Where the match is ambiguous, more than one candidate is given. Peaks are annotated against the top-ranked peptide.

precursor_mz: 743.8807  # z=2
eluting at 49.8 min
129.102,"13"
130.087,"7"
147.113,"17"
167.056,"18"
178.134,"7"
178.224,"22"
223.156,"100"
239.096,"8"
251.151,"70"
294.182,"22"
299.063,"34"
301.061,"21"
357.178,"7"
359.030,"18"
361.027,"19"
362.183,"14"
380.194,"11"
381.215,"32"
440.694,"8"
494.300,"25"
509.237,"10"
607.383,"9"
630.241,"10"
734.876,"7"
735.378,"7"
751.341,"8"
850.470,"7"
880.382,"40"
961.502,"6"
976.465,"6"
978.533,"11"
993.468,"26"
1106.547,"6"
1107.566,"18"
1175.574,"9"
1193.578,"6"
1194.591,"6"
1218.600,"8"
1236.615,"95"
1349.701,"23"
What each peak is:
129.102	y1-H2O
130.087	y1-NH3
147.113	y1
223.156	a2
251.151	b2
294.182	y2
357.178	int. NEI
362.183	b3-H2O
380.194	b3
381.215	y3
440.694	b7++
494.300	y4
509.237	b4
607.383	y5
734.876	precursor-H2O++
735.378	precursor-H2O++ isotope
751.341	b6
850.470	y7
880.382	b7
961.502	y8-NH3
978.533	y8
993.468	b8
1106.547	b9
1107.566	y9
1175.574	b10-H2O
1193.578	b10
1194.591	b10 isotope
1218.600	y10-H2O
1236.615	y10
1349.701	y11
Peptide call: HIEEQNEILSFK, 99%
Formula: C66H103N17O22
Calculated mass: 1485.7464 Da
Error: +0.3 ppm
Matched intensity: 79%
Bond coverage: 11 of 11
Species: Plasmodium berghei
Order not shown by the fragments: none

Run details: Sampled organism(s): Plasmodium berghei ANKA. The sample: strain: ANKA. Protease for the digest: trypsin. The measurements were made on Orbitrap Fusion Lumos.